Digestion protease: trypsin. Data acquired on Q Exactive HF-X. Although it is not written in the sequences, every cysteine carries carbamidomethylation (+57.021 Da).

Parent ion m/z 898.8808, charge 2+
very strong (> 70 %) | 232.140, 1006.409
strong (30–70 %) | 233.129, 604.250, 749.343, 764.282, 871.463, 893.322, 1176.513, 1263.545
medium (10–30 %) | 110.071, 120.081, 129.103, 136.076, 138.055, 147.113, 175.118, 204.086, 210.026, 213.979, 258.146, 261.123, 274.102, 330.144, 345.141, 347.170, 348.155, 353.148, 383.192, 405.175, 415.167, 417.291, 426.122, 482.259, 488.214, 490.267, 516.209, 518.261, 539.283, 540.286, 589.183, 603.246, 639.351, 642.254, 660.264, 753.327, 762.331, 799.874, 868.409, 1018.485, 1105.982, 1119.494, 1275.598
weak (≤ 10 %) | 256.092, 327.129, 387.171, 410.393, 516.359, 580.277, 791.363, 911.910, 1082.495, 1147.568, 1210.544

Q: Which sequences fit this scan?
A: EGSPYSGILECPCN(+0.98)GR (prob. 99%)

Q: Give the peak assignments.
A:
136.076 imm Y
175.118 y1
232.140 y2
233.129 internal PY-CO
256.092 b3-H2O
258.146 internal SGI
261.123 internal PY
274.102 b3
330.144 y3-NH3
347.170 y3
348.155 internal SPY
353.148 b4-H2O
405.175 internal GSPY
516.209 b5-H2O
518.261 internal PYSGI
603.246 b6-H2O
604.250 y5
660.264 b7-H2O
753.327 y13-H2O²⁺
762.331 y13²⁺
764.282 y6
791.363 b8
893.322 y7
1006.409 y8
1119.494 y9
1176.513 y10
1263.545 y11

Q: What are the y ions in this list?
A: y1, y2, y3, y5, y6, y7, y8, y9, y10, y11 and y13.

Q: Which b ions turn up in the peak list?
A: b3 and b8.

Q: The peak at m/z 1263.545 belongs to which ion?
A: m/z 1263.545 = y11; the last 11 residues (SGILECPCNGR), charge 1+.